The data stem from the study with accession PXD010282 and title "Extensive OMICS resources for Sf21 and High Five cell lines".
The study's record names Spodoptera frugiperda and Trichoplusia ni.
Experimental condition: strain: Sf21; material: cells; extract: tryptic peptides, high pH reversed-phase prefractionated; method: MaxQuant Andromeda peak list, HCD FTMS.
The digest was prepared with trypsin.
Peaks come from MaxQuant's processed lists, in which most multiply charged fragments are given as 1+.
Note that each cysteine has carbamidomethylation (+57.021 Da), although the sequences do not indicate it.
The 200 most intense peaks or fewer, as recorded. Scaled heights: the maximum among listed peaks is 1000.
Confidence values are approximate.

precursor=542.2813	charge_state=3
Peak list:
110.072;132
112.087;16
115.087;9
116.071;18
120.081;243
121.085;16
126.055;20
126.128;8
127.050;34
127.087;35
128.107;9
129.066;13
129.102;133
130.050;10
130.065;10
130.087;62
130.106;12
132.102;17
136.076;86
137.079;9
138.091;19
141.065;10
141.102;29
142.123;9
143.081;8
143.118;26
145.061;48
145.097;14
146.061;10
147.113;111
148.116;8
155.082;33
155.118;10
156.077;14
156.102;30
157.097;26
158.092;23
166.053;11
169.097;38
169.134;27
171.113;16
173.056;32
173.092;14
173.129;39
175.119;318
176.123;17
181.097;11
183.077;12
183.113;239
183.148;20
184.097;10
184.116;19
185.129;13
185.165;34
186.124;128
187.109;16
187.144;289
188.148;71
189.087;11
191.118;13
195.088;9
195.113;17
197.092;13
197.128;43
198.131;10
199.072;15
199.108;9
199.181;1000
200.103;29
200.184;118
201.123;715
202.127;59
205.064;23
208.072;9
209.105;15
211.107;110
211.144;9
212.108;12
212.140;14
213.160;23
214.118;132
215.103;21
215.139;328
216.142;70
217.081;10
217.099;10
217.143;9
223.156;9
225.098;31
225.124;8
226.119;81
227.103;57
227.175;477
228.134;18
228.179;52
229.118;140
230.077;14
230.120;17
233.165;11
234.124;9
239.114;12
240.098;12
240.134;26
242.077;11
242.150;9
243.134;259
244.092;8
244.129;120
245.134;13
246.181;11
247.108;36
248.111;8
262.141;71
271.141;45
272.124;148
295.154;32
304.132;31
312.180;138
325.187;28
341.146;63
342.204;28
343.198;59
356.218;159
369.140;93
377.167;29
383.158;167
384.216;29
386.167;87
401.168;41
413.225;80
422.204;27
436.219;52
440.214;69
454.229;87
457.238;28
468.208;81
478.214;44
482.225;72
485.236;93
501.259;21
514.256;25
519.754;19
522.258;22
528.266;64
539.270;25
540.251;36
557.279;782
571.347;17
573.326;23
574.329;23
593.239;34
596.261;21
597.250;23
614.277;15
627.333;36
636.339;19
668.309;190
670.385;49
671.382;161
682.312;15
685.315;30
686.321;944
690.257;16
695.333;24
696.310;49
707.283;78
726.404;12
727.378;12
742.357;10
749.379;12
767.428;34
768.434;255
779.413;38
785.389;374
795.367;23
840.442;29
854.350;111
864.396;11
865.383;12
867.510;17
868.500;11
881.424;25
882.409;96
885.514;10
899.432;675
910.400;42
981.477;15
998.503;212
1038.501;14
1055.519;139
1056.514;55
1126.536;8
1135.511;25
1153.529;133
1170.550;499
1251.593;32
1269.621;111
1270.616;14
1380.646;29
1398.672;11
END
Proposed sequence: ILEVN(deam)GVNVEGSTHR - 0.99
Intensity explained: 66% | Cleavages seen: 12 of 14 | Precursor neutral mass: 1623.822 Da
Fragment ions: [(175.119, "y1"), (312.180, "y2"), (413.225, "y3"), (557.279, "y5"), (686.321, "y6"), (785.389, "y7"), (899.432, "y8"), (998.503, "y9"), (1055.519, "y10"), (528.266, "y10^2"), (1170.550, "y11"), (1269.621, "y12"), (1398.672, "y13"), (227.175, "b2"), (356.218, "b3"), (627.333, "b6"), (726.404, "b7"), (840.442, "b8"), (158.092, "y1-NH3"), (295.154, "y2-NH3"), (539.270, "y5-H2O"), (540.251, "y5-NH3"), (668.309, "y6-H2O"), (881.424, "y8-H2O"), (882.409, "y8-NH3"), (981.477, "y9-NH3"), (1038.501, "y10-NH3"), (519.754, "y10-NH3^2"), (1153.529, "y11-NH3"), (1380.646, "y13-H2O"), (199.181, "a2"), (127.050, "int. GS-H2O"), (129.102, "int. GV-CO"), (145.061, "int. GS"), (157.097, "int. GV"), (173.056, "int. N(deam)G"), (186.124, "int. VN-CO"), (187.109, "int. VN(deam)-CO"), (189.087, "int. ST"), (201.123, "int. EV-CO"), (211.107, "int. EV-H2O"), (214.118, "int. VN"), (215.103, "int. VN(deam)"), (215.139, "int. LE-CO"), (225.124, "int. LE-H2O"), (229.118, "int. EV"), (239.114, "int. TH"), (243.134, "int. LE"), (271.141, "int. GVN"), (272.124, "int. VN(deam)G"), (342.204, "int. LEV"), (386.167, "int. N(deam)GVN"), (401.168, "int. EVN(deam)G"), (110.072, "immonium H"), (112.087, "immonium R-NH3"), (176.123, "y1 iso1"), (200.184, "a2 iso1"), (202.127, "int. EV-CO iso1"), (216.142, "int. LE-CO iso1"), (217.143, "int. LE-CO iso2"), (228.179, "b2 iso1"), (230.120, "int. EV iso1"), (1056.514, "y10 iso1"), (1270.616, "y12 iso1")]